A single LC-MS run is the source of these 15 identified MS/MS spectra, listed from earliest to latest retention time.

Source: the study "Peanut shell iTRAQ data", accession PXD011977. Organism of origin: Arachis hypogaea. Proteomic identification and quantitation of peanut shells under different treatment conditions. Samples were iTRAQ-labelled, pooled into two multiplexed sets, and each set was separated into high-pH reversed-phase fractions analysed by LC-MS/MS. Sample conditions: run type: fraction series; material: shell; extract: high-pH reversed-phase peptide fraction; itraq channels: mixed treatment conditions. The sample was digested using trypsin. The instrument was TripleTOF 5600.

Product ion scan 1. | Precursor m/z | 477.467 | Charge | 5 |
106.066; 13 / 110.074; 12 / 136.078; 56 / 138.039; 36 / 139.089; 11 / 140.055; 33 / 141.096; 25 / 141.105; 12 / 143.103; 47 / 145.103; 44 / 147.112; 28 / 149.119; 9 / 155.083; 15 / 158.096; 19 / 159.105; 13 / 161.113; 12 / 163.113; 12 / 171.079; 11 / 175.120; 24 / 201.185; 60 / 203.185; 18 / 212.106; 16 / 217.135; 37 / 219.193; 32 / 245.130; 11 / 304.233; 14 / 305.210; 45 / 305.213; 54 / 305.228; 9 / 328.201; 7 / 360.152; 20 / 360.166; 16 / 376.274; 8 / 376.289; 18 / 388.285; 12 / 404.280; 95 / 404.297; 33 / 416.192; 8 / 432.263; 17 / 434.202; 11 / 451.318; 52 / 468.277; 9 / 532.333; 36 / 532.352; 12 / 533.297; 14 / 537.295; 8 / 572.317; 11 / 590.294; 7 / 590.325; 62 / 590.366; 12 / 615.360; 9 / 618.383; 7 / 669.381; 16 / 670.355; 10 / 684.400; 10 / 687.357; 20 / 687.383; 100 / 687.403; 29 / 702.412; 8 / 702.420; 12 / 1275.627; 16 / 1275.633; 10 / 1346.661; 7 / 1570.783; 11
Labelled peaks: {"y1": 175.12, "y4": 432.26, "y5": 533.30, "y6": 590.33, "y7": 687.38, "b1": 404.28, "b2": 532.33, "y3-17": 328.20, "y6-18": 572.32, "y7-18": 669.38, "y7-17": 670.36, "y9-18^2+": 615.36, "b4-18": 702.41, "a1": 376.29, "internal-PFD": 360.15, "intact tag": 305.21}
Peptide call: (itraq8)-VQTSPFDGQK(itraq8)PGTSGLR - 0.90
Elemental formula: C90[13C]14H171N29[15N]2O32
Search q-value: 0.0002
Protein match: phosphoglucomutase (alpha-D-glucose-1,6-bisphosphate-dependent) (Ahy_A05g022320, A0A444Z2W0)

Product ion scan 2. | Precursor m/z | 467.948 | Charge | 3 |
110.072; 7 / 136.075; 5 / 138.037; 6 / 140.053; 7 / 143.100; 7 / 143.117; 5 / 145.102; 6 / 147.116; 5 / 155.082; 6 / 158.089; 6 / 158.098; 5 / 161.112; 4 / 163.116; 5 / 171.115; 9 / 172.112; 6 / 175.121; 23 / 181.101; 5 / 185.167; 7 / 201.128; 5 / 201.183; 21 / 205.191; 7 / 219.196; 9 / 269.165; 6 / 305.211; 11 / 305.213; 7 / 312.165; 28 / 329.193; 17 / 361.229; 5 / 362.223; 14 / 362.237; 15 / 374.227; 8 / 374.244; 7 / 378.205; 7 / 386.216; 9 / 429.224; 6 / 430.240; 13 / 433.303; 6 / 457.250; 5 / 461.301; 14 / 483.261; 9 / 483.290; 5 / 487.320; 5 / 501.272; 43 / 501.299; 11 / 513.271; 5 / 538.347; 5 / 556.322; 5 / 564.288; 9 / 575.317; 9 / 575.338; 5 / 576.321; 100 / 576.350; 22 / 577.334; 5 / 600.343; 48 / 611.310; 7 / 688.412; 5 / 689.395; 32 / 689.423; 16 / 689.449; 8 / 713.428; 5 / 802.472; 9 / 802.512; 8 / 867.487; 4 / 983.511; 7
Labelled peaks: {"y1": 175.12, "y3": 329.19, "y4": 430.24, "y5": 501.27, "y6": 600.34, "y7": 713.43, "b1": 362.24, "b2": 461.30, "b3": 576.32, "b4": 689.42, "b5": 802.51, "y3-17": 312.17, "y5-18": 483.26, "a2": 433.30, "internal-PG": 155.08, "intact tag": 305.21}
Peptide call: (itraq8)-GVDILVATPGR - 0.99
Elemental formula: C55[13C]7H108N17[15N]O18
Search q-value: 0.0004

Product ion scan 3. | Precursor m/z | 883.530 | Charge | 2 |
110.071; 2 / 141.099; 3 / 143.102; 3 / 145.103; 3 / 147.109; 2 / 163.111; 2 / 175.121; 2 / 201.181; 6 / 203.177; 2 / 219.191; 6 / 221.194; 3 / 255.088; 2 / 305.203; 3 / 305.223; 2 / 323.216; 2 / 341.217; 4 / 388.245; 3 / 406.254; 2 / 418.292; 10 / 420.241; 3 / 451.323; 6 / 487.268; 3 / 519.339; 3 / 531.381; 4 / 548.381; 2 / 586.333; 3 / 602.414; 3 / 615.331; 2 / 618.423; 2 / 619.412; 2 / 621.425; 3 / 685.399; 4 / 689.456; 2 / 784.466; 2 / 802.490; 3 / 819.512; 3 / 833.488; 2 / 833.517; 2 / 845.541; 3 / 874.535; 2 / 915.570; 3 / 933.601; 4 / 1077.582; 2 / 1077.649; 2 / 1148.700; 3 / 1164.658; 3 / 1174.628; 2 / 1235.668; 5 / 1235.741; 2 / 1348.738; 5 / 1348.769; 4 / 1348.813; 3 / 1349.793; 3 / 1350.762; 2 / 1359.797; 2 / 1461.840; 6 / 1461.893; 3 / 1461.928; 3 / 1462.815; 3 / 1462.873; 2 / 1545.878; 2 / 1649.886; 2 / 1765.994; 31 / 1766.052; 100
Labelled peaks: {"y1": 175.12, "y5": 487.27, "y6": 586.33, "y7": 685.40, "y8": 784.47, "y12": 1164.66, "y13": 1235.67, "y14": 1348.77, "b1": 418.29, "b2": 531.38, "b3": 602.41, "b4": 689.46, "b6": 845.54, "prec-18^2+": 874.54, "prec": 1766.05, "Imm-H": 110.07}
Peptide call: (itraq8)-ILASGVHVVVGTPGR - 0.99
Elemental formula: C72[13C]7H136N23[15N]O21
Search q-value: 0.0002

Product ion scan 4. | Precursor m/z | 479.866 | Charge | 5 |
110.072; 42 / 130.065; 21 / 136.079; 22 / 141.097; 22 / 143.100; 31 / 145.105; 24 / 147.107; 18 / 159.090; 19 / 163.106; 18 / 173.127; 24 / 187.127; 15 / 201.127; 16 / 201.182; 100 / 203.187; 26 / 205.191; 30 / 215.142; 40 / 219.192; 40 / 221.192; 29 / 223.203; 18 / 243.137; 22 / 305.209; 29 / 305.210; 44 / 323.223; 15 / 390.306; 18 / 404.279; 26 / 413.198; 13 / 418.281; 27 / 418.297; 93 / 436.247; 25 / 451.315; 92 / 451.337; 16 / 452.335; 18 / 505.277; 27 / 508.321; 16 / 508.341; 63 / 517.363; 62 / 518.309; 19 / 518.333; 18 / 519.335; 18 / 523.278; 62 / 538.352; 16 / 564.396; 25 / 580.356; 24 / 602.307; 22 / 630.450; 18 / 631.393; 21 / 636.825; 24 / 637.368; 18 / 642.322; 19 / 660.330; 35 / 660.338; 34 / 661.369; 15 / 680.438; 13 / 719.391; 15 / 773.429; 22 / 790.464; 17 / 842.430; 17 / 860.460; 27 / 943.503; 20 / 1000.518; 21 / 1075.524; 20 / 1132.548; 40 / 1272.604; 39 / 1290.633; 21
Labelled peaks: {"y1": 451.32, "y2": 508.34, "y3": 637.37, "b1": 436.25, "b2": 523.28, "b3": 660.34, "b4": 773.43, "b5": 860.46, "b8": 1075.52, "b9": 1132.55, "b10^2+": 602.31, "b11": 1290.63, "b2-18": 505.28, "b3-18": 642.32, "b5-18": 842.43, "b6-18": 943.50, "b7-18": 1000.52, "b11-18": 1272.60, "b11-18^2+": 636.83, "Imm-H": 110.07, "intact tag": 305.21}
Peptide call: (itraq8)-MSHISTGGGASLELLEGK(itraq8) - 0.99
Elemental formula: C89[13C]14H175N27[15N]2O33S
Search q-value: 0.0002

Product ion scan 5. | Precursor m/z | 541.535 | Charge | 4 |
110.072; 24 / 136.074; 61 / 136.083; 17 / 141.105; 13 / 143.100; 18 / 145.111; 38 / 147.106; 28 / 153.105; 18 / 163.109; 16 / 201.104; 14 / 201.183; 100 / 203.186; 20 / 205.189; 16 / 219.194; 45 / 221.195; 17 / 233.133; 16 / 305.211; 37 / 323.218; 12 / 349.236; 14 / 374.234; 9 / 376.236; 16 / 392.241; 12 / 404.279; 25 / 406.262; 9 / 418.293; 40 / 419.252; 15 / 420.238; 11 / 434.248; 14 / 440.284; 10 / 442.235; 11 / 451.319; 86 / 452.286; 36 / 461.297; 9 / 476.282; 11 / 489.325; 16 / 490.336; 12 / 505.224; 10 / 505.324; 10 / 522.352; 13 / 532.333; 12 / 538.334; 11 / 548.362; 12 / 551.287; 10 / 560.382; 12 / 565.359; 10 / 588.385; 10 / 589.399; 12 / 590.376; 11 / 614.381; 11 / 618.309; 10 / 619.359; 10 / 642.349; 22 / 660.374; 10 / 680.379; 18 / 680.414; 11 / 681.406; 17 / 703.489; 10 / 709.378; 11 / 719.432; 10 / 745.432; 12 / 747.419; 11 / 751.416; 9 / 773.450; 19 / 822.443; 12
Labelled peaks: {"y1": 451.32, "y2": 614.38, "b1": 419.25, "b2": 476.28, "b4": 660.37, "b5": 773.45, "b4-18": 642.35, "Imm-Y": 136.07, "intact tag": 305.21}
Peptide call: (itraq8)-NGPSLMPGGSFEAYK(itraq8) - 0.90
Elemental formula: C83[13C]14H151N23[15N]2O28S
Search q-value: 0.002

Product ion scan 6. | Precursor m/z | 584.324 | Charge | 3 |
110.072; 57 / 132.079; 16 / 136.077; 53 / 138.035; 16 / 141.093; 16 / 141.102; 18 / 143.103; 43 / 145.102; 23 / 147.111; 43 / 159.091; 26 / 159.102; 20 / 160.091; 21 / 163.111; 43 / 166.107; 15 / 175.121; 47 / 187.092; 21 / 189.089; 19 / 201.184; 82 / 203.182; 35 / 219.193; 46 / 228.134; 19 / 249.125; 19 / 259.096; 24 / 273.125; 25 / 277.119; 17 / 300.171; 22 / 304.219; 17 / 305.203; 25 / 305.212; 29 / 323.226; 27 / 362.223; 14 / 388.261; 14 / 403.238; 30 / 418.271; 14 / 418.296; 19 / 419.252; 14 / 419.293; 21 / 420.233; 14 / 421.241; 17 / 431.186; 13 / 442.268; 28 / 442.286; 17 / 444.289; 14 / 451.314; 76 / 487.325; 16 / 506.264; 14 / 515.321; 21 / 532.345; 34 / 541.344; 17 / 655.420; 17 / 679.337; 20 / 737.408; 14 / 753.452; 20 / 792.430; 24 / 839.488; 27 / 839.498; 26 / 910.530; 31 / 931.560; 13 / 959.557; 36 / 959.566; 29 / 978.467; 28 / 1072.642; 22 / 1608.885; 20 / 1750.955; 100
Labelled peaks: {"y1": 175.12, "y3": 403.24, "y5": 679.34, "y6": 792.43, "b2": 532.35, "b6": 959.56, "b7": 1072.64, "b2-17": 515.32, "a6": 931.56, "intact tag": 305.21}
Peptide call: (itraq8)-RAQLGEIFELDR - 0.90
Elemental formula: C70[13C]7H127N22[15N]O23
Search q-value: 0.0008

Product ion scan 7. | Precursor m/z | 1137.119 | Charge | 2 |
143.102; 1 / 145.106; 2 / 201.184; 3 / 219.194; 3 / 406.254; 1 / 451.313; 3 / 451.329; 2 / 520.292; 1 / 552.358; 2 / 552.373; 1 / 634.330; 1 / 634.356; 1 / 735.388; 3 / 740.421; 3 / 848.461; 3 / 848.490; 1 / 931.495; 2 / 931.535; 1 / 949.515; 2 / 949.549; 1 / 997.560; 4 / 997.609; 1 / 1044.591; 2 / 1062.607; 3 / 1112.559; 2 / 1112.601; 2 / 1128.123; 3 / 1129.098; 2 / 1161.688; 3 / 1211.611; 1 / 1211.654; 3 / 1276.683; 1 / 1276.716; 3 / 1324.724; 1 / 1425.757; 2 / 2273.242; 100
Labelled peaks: {"y1": 451.31, "y2": 552.37, "y4": 740.42, "y7": 997.56, "y8": 1112.60, "y9": 1211.65, "y10": 1324.72, "y11": 1425.76, "b1": 406.25, "b2": 520.29, "b3": 634.36, "b4": 735.39, "b5": 848.49, "b6": 949.52, "b7": 1062.61, "b8": 1161.69, "b9": 1276.72, "b6-18": 931.50, "b7-18": 1044.59, "prec-18^2+": 1128.12, "prec": 2273.24}
Peptide call: (itraq8)-TNNTLTIVDSGIGMTK(itraq8) - 0.99
Elemental formula: C83[13C]14H169N25[15N]2O32S
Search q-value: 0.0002

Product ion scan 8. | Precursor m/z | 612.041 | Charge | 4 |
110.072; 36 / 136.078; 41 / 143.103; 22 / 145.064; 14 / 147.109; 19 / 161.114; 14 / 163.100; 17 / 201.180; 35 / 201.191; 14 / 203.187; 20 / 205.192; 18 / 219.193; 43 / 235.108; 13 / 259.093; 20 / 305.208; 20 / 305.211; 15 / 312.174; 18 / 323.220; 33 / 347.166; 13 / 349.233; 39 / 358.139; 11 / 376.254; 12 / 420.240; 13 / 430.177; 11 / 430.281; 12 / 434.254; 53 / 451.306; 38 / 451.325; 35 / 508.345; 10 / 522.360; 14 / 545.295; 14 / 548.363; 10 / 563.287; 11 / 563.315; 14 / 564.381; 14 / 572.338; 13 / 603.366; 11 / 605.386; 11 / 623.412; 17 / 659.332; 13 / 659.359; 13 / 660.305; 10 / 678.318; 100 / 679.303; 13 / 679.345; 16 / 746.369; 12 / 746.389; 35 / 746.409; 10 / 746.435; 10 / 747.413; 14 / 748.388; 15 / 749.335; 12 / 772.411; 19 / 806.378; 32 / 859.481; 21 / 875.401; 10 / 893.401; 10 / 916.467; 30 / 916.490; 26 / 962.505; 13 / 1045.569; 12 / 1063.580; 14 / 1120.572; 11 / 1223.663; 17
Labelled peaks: {"y2": 312.17, "y4": 572.34, "y5": 659.36, "y6": 746.39, "y7": 859.48, "y8": 916.49, "y9": 1063.58, "y10": 1120.57, "b1": 434.25, "b2": 563.29, "b3": 678.32, "b5": 806.38, "b6": 893.40, "y9-18": 1045.57, "b2-18": 545.30, "b3-18": 660.31, "b6-18": 875.40, "Imm-H": 110.07, "intact tag": 305.21}
Peptide call: (itraq8)-EEDAGSGSGSGSGFGLSSFLHR - 0.99
Elemental formula: C96[13C]7H157N30[15N]O38
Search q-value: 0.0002
Protein match: Peptidase C14 caspase domain-containing protein (Ahy_B01g056446, A0A445AYU9)

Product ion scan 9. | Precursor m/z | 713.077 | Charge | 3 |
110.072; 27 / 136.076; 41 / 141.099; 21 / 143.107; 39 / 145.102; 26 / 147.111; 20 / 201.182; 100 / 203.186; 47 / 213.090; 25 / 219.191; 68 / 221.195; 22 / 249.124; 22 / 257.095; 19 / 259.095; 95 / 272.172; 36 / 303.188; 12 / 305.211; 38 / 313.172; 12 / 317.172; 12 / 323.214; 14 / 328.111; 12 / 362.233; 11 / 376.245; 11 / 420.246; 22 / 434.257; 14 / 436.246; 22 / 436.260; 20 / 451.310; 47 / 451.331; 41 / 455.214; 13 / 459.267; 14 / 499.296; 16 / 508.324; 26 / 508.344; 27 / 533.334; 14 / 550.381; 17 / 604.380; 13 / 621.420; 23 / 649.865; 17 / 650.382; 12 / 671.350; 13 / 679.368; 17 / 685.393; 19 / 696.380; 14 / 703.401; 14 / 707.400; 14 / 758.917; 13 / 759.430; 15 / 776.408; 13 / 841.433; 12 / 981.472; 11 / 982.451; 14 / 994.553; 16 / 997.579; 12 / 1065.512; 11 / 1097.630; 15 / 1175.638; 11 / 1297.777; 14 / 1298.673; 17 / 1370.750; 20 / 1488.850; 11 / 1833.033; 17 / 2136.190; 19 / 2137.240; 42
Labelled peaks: {"y1": 451.31, "y2": 508.34, "y3": 621.42, "b1": 436.26, "b3": 997.58, "b3^2+": 499.30, "b6^2+": 649.87, "b7^2+": 685.39, "b8^2+": 758.92, "prec-17^3+": 707.40, "prec": 2137.24, "intact tag": 305.21}
Peptide call: (itraq8)-MK(itraq8)ETAEAFLGK(itraq8) - 0.90
Elemental formula: C75[13C]21H161N22[15N]3O26S
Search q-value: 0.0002

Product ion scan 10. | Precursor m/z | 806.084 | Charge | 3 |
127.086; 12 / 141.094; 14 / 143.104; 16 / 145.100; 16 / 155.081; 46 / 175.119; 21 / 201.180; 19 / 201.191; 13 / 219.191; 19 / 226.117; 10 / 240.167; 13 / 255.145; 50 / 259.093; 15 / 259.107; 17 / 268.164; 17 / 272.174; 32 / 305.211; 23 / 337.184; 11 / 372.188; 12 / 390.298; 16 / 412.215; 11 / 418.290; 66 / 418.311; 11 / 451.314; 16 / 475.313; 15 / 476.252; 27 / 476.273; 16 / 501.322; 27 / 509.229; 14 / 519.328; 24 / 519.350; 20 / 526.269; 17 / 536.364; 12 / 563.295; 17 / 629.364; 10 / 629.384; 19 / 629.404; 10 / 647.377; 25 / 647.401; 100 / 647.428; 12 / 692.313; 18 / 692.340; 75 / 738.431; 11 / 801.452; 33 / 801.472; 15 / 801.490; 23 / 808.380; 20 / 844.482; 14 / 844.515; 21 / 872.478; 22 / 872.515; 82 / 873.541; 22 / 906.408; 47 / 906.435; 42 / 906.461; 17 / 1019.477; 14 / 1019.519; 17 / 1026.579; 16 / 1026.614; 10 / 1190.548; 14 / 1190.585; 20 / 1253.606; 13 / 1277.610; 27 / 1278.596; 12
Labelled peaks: {"y1": 175.12, "y2": 272.17, "y4": 476.25, "y6": 692.34, "y8": 906.44, "y9": 1019.52, "y11": 1190.59, "y12": 1277.61, "b1": 418.29, "b2": 519.35, "b3": 647.40, "b5": 801.47, "b6": 872.52, "b8": 1026.58, "y2-17": 255.15, "b3-18": 629.38, "a1": 390.30, "a6": 844.52, "internal-PG-28": 127.09, "internal-PG": 155.08, "internal-PGL": 268.16, "internal-LSGN": 372.19, "intact tag": 305.21}
Peptide call: (itraq8)-LTQPGAPGLSGNLVDSEGFPR - 0.98
Elemental formula: C99[13C]7H170N29[15N]O34
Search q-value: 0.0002
Protein match: Nas2 N-terminal domain-containing protein (Ahy_B03g064874, A0A445A0G2)

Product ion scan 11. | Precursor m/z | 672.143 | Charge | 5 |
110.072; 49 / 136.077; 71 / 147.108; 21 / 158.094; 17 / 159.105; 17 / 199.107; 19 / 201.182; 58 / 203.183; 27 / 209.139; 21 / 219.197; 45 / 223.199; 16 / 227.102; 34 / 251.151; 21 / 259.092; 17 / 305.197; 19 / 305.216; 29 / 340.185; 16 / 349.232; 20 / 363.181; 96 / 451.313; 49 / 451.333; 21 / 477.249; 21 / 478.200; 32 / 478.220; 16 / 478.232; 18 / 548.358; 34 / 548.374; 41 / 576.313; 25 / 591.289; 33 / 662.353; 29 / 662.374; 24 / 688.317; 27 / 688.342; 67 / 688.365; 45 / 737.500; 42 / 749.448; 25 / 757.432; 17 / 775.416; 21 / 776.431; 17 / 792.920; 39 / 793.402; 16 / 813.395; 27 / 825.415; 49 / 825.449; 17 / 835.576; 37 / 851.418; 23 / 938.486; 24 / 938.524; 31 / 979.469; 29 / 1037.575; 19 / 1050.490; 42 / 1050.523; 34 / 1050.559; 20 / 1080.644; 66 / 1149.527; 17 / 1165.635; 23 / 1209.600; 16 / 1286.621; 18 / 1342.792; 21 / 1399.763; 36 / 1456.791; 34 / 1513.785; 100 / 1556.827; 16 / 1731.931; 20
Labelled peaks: {"y3": 363.18, "y4": 478.20, "y5": 591.29, "y6": 688.34, "y7": 851.42, "y8": 979.47, "y9": 1050.49, "y11": 1286.62, "y14^2+": 813.40, "b1": 737.50, "b4": 1080.64, "b7": 1399.76, "b8": 1456.79, "b9": 1513.79, "b10^2+": 792.92, "b11": 1731.93, "y1-17": 158.09, "internal-PE-28": 199.11, "internal-PE": 227.10, "internal-IH": 251.15, "internal-PEI": 340.19, "internal-PEIHV": 576.31, "Imm-H": 110.07, "Imm-Y": 136.08}
Peptide call: (itraq8)-K(itraq8)VEDFGDGGAFPEIHVAQYPLDMGR - 0.99
Elemental formula: C137[13C]14H230N38[15N]2O44S
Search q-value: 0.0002
Protein match: SKI-interacting protein SKIP SNW domain-containing protein (Ahy_B05g074755, A0A444YZQ5)

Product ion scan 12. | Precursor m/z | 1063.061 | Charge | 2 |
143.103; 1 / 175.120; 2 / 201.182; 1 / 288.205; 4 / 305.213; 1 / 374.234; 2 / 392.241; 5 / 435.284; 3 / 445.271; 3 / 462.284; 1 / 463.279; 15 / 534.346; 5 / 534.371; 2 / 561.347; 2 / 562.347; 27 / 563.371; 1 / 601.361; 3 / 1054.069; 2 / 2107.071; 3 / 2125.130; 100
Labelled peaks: {"y1": 175.12, "y2": 288.21, "y5": 601.36, "b1": 392.24, "b2": 463.28, "b3": 562.35, "b2-18": 445.27, "a2": 435.28, "a3": 534.35, "prec-18^2+": 1054.07, "prec": 2125.13, "intact tag": 305.21}
Peptide call: (itraq8)-SAVPSGASTGIYEALELR - 0.90
Elemental formula: C86[13C]7H153N24[15N]O31
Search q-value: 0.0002

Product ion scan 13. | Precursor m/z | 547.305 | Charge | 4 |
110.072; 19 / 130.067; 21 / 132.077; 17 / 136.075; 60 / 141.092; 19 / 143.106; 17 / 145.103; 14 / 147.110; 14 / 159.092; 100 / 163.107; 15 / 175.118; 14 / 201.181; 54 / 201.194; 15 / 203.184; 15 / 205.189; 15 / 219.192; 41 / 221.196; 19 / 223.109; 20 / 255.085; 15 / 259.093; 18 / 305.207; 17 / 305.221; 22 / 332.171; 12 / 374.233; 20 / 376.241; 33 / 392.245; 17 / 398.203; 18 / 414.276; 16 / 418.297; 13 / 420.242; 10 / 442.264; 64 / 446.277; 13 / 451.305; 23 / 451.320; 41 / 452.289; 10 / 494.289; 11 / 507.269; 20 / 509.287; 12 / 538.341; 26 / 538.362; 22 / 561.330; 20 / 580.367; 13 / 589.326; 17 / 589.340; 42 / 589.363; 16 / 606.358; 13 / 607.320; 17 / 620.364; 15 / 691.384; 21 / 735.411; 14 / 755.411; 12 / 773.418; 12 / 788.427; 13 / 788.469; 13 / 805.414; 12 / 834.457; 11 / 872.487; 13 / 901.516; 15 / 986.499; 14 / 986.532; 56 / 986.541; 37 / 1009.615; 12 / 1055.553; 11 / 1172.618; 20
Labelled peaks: {"y1": 451.32, "y2": 538.34, "y4": 788.43, "y5": 901.52, "b1": 442.26, "b2": 589.34, "b4": 773.42, "b5": 872.49, "b6": 986.53, "b7": 1172.62, "b4-18": 755.41, "b9-17^2+": 691.38, "a1": 414.28, "a2": 561.33, "internal-PSVN": 398.20, "Imm-H": 110.07, "Imm-Y": 136.08, "Imm-W": 159.09}
Peptide call: (itraq8)-HFPSVNWLISYSK(itraq8) - 0.99
Elemental formula: C90[13C]14H156N24[15N]2O25
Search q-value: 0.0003
Protein match: V-type proton ATPase catalytic subunit A (Ahy_A04g021649, A0A445DLJ6)

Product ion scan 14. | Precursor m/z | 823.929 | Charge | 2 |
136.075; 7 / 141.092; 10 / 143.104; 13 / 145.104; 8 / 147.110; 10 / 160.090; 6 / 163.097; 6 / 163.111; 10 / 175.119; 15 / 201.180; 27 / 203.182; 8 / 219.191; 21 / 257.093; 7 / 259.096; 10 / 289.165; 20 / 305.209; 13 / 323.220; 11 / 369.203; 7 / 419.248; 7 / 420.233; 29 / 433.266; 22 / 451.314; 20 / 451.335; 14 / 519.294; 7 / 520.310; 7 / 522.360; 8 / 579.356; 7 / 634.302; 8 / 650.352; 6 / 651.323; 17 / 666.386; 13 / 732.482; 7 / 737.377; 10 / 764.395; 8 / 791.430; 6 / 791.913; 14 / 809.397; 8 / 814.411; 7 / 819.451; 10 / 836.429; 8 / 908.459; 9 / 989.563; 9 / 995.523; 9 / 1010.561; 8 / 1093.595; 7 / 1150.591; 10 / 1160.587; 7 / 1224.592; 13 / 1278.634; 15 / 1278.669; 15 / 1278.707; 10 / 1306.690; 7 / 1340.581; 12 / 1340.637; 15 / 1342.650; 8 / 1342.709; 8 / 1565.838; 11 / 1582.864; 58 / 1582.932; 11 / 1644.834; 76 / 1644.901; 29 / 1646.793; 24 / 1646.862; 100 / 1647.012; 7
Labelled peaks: {"y1": 175.12, "y5": 651.32, "y6": 764.40, "y8": 1010.56, "b1": 433.27, "b7": 1093.60, "y5-17": 634.30, "prec": 1646.86, "intact tag": 305.21}
Peptide call: (itraq8)-QGM(ox)FVIPFMTR - 0.90
Elemental formula: C68[13C]7H119N18[15N]O18S2
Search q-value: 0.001

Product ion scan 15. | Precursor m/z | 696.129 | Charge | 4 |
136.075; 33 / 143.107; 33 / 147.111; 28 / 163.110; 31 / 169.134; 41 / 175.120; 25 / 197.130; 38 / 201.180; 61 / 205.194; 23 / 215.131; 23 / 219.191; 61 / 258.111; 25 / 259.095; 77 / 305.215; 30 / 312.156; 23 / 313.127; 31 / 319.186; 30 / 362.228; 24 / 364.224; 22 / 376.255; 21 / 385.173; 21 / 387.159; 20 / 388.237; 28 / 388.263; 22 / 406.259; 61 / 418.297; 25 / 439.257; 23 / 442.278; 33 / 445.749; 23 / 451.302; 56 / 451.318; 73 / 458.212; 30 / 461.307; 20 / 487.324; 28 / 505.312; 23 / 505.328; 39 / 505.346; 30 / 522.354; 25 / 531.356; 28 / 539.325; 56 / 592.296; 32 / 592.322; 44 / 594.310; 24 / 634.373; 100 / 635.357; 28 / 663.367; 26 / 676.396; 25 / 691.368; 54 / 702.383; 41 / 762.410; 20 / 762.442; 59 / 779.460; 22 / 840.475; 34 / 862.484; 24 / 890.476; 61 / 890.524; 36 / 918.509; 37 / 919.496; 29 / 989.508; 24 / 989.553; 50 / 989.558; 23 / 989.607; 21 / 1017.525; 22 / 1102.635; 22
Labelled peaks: {"y1": 451.32, "y2": 522.35, "y5": 840.48, "b1": 406.26, "b2": 505.33, "b3": 634.37, "b4": 762.44, "b5": 890.48, "b6": 989.56, "b7": 1102.64, "y4-17": 676.40, "b2-18": 487.32, "internal-PVLE": 439.26}
Peptide call: (itraq8)-TVEQQVLESNPVLEAFGNAK(itraq8) - 0.99
Elemental formula: C109[13C]14H201N31[15N]2O39
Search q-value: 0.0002